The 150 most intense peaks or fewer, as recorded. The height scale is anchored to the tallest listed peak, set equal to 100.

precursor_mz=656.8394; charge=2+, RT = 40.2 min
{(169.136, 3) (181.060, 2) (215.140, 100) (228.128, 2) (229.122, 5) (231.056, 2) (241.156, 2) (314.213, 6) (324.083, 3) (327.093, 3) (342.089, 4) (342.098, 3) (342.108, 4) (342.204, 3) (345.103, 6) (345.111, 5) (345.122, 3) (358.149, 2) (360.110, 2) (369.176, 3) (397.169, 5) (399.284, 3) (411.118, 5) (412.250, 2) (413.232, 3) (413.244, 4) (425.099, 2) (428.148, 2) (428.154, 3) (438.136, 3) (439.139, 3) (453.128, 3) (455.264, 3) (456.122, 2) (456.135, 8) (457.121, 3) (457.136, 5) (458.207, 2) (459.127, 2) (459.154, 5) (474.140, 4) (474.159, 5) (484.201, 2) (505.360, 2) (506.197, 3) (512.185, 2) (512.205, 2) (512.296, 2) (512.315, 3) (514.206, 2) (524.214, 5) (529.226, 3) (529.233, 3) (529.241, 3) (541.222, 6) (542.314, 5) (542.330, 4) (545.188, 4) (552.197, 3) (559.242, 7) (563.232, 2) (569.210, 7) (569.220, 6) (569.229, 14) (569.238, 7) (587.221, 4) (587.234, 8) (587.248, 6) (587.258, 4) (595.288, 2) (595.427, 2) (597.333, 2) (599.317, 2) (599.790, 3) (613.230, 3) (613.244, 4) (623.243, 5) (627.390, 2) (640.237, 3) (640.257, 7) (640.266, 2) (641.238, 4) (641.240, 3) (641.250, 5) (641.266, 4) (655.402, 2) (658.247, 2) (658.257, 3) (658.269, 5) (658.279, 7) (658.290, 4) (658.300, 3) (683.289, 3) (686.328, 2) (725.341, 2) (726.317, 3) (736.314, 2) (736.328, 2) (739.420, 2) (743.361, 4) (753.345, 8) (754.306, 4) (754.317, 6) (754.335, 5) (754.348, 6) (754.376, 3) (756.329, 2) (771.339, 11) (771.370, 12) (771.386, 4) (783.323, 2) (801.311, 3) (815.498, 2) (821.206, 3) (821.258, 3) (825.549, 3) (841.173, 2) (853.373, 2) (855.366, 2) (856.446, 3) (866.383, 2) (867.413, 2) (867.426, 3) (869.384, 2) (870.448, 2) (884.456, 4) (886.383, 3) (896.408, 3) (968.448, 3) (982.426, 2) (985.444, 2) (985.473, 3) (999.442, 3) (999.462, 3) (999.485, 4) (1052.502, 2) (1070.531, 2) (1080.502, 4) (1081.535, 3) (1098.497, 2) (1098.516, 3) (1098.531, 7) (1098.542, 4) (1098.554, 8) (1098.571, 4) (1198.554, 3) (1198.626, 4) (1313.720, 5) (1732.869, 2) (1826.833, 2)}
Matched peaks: 215.140 is y2 | 771.339 is b7 | 753.345 is b7-H2O | 456.135 is b4-H2O | 587.234 is b5 | 640.257 is b6-H2O | 559.242 is a5 | 1098.531 is b10 | 754.317 is b7-NH3 | 569.220 is b5-H2O | 314.213 is y3 | 345.103 is internal-DDN | 457.136 is b4-H2O iso1 | 542.314 is y5 | 884.456 is b8 | 342.089 is b3-H2O | 641.238 is b6-NH3 | 743.361 is a7 | 413.244 is internal-AIID | 1080.502 is b10-H2O | 474.140 is b4 | 457.121 is b4-NH3 | 1081.535 is b10-NH3 | 999.462 is b9 | 856.446 is a8 | 867.426 is b8-NH3 | 342.204 is internal-IID | 360.110 is b3 | 412.250 is internal-NIAI | 982.426 is b9-NH3 | 1070.531 is a10
Best candidate: EDDNIAIIDVPV (0.99)
Elemental formula: C57H93N13O22 | Monoisotopic mass: 1311.6558 Da | Mass error: +6.4 ppm | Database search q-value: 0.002 | From protein: Integral membrane protein 2A (ITM2A, O43736) | Neutral mass: 1311.664 Da | Order not fixed by the main ion series: E1-D3, A6-I7, P11-V12

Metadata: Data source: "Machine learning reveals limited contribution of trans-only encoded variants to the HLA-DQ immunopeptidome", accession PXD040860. Sample from Homo sapiens. Experimental condition: run type: fraction series; strain: IHW09063; material: HLA-homozygous B lymphoblastoid cells; medium: RPMI with 15% fetal bovine serum and sodium pyruvate; extract: HLA-DQ-bound peptides (SPVL3 antibody affinity eluate); fraction: RP-HPLC fraction 24. Digestion enzyme: none used. The experiment used TripleTOF 5600 as its mass spectrometer.